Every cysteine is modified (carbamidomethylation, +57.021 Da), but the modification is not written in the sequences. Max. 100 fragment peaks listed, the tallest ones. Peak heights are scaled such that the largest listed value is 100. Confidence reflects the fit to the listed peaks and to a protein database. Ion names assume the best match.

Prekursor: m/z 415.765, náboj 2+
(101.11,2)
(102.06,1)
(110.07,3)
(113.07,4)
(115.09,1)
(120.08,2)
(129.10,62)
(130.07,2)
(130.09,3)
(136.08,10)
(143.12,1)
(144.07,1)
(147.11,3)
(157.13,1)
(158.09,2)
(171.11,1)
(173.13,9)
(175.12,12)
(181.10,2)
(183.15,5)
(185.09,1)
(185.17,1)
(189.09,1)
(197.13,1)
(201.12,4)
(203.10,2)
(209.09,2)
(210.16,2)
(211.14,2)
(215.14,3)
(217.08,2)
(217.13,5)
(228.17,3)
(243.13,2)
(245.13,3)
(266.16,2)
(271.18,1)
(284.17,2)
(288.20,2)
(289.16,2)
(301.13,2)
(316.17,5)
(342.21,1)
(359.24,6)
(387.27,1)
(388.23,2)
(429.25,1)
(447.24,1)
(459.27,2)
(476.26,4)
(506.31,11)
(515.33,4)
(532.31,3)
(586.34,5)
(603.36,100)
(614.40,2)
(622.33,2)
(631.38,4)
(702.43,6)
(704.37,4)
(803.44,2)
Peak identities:
* 101.11 = a1
* 120.08 = F immonium
* 158.09 = y1-17
* 175.12 = y1
* 197.13 = internal VP
* 210.16 = b2-18
* 211.14 = b2-17
* 217.13 = internal PF-28
* 228.17 = b2
* 245.13 = internal PF
* 271.18 = y2-17
* 288.20 = y2
* 316.17 = internal PFA
* 342.21 = y3-17
* 359.24 = y3
* 429.25 = internal PFAL
* 506.31 = y4
* 586.34 = y5-17
* 603.36 = y5
* 702.43 = y6
Match: KVPFALR, 99%
PTMs: none; Chemical formula: C40H67N11O8; Monoisotopic mass: 829.5174 Da; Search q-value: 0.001; Protein: 40S ribosomal protein S18, putative (Tb10.70.1730, Q38B69); Residues: 26-32; Taxon: Trypanosoma brucei; Measured neutral mass: 829.515 Da

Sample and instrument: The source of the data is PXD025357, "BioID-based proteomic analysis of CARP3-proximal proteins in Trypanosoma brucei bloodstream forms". The sample was prepared from Trypanosoma brucei. Experimental condition: material: cells; time: bloodstream form. Enzyme used for proteolysis: trypsin. Analysis was carried out on Q Exactive. Fragment peaks have been charge-reduced to 1+ wherever their charge could be determined.